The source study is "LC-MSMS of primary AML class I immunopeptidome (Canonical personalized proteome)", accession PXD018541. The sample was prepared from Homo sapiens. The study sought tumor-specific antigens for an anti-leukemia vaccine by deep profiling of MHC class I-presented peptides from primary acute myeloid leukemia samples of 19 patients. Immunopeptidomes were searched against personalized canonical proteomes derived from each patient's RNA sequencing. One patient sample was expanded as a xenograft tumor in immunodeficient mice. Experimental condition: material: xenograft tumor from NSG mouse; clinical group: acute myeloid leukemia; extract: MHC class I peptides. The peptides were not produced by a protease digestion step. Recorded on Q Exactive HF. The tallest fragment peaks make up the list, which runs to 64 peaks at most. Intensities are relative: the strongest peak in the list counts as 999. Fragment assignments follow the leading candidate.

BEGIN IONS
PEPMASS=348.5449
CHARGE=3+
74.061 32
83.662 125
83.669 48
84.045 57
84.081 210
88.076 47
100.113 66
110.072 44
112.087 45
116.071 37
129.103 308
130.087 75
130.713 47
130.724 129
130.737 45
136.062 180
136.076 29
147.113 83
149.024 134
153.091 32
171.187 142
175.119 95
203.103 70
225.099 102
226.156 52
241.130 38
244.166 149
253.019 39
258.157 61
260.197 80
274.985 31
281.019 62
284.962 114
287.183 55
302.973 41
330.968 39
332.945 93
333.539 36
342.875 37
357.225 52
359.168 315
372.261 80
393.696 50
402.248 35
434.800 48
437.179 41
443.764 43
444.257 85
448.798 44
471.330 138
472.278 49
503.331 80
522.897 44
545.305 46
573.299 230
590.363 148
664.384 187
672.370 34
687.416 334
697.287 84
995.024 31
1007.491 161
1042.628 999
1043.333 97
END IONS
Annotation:
  147.113 y1
  74.061 y1 2+
  244.166 y2
  372.261 y3
  471.330 y4
  258.157 b2
  357.225 b3
  444.257 b4
  573.299 b5
  672.370 b6
  129.103 y1-H2O
  130.087 y1-NH3
  226.156 y2-H2O
  241.130 b2-NH3
  545.305 a5
  84.045 imm. E-H2O
  84.081 imm. K-NH3
  112.087 imm. R-NH3
Best match: TRVSEVKPK
Estimated confidence: confident
Could also be: none
Modifications: none; Molecular formula: C45H82N14O14; Intensity explained: 27%; From protein: DNA replication licensing factor MCM7 (MCM7, P33993); Residues: 168-176; Neutral mass: 1042.613 Da; Stretches of unproven order: T1-R2